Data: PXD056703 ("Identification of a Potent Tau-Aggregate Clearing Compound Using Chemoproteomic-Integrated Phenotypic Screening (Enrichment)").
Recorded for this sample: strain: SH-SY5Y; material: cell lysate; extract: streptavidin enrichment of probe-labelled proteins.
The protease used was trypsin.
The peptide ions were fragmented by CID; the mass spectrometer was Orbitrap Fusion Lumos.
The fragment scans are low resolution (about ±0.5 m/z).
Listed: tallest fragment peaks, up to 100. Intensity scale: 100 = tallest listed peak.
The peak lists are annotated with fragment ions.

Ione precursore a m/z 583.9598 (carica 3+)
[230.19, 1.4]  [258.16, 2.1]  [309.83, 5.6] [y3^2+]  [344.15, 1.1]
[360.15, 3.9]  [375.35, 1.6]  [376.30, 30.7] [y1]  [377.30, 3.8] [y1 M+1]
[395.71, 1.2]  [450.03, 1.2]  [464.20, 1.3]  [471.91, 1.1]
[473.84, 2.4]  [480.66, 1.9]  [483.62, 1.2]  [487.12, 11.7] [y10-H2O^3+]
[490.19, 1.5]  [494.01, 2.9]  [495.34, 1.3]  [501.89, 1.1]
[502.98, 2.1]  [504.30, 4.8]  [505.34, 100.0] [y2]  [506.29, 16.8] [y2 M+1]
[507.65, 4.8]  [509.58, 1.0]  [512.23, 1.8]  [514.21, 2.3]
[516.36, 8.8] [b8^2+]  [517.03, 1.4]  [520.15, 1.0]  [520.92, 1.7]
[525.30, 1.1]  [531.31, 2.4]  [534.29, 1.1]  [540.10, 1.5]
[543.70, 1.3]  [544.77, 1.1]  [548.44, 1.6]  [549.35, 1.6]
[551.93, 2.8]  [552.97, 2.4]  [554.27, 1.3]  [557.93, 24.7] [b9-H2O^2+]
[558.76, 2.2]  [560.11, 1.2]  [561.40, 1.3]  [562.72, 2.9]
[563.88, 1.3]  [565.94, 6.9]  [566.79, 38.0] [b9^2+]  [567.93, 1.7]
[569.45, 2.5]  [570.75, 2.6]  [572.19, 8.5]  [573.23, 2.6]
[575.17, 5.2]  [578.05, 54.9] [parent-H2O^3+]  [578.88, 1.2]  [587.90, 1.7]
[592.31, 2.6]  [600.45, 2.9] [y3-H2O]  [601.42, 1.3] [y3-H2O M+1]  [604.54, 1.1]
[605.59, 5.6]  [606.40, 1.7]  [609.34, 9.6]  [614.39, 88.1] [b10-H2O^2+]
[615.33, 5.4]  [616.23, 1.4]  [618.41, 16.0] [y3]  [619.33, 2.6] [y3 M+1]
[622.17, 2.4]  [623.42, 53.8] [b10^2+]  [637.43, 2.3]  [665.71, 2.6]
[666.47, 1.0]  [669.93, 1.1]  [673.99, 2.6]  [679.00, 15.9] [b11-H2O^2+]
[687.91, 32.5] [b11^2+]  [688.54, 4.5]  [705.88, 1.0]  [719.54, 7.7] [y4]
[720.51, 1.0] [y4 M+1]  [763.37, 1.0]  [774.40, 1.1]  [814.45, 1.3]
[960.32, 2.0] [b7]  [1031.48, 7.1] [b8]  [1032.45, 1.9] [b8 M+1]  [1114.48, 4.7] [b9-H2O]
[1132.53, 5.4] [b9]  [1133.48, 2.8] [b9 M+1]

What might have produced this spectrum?
WSHEYQEATIEK(+229.16)
Conf.: secure, 99%

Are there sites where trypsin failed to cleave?
Count: 0.

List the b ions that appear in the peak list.
b7, b8, b9, b10 and b11.

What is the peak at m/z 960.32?
The signal at m/z 960.32 is annotated b7: the first 7 residues (WSHEYQE), charge 1+.